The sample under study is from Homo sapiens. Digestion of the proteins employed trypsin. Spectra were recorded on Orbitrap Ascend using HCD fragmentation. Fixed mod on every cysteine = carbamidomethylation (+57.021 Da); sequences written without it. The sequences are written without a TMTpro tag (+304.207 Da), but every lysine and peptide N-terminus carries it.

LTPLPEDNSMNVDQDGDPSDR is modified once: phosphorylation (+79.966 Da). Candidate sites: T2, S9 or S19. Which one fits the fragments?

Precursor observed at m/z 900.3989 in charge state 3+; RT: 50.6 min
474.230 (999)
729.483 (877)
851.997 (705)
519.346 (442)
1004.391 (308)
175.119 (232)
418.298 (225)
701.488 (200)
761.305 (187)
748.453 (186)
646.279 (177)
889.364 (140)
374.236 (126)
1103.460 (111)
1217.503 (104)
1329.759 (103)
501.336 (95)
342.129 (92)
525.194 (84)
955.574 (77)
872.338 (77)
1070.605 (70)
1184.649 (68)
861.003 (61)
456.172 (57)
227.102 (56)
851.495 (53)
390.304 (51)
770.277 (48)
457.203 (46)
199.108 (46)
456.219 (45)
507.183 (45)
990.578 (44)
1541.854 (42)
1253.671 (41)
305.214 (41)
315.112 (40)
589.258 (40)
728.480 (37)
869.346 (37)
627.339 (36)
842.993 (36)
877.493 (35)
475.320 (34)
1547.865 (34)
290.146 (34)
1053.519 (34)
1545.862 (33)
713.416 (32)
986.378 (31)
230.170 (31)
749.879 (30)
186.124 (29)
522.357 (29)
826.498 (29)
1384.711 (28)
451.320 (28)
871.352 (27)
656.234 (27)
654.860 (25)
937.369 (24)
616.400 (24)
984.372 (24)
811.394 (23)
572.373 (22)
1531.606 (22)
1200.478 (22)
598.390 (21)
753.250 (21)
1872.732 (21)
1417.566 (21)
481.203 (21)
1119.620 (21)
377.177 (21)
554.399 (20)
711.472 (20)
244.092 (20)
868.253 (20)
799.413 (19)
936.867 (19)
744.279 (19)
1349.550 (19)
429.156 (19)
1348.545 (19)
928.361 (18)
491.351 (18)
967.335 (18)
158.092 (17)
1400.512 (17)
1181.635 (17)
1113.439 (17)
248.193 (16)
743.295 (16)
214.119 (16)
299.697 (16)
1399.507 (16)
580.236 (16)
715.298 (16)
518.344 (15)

Fits S9, not T2: b2 at 519.346, b4 at 729.483 and b6 at 955.574. S9 fits y4 at 474.230, y7 at 761.305 and y9 at 1004.391; the alternative, S19, fails to. The location is S9: LTPLPEDNS[Phospho]MNVDQDGDPSDR.

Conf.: 0.99
Ion assignments: 158.092 -> y1-17; 175.119 -> y1; 186.124 -> internal NV-28; 199.108 -> internal TP; 214.119 -> internal NV; 227.102 -> internal PE; 244.092 -> internal DQ; 290.146 -> y2; 305.214 -> intact tag; 342.129 -> internal PED; 377.177 -> y3; 390.304 -> a1; 418.298 -> b1; 456.172 -> internal PEDN; 456.219 -> y4-18; 457.203 -> y4-17; 474.230 -> y4; 491.351 -> a2; 501.336 -> b2-18; 519.346 -> b2; 589.258 -> y5; 598.390 -> b3-18; 616.400 -> b3; 646.279 -> y6; 701.488 -> a4; 711.472 -> b4-18; 729.483 -> b4; 743.295 -> y7-18; 744.279 -> y7-17; 761.305 -> y7; 871.352 -> y8-18; 872.338 -> y8-17; 889.364 -> y8; 936.867 -> y17-98(2+); 937.369 -> y17-98(2+) M+1; 955.574 -> b6; 986.378 -> y9-18; 1004.391 -> y9; 1070.605 -> b7; 1103.460 -> y10; 1184.649 -> b8; 1200.478 -> y11-17; 1217.503 -> y11; 1253.671 -> b9-98; 1348.545 -> y12; 1349.550 -> y12 M+1; 1384.711 -> b10-98; 1417.566 -> y13-98; 1531.606 -> y14-98; 1872.732 -> y17-98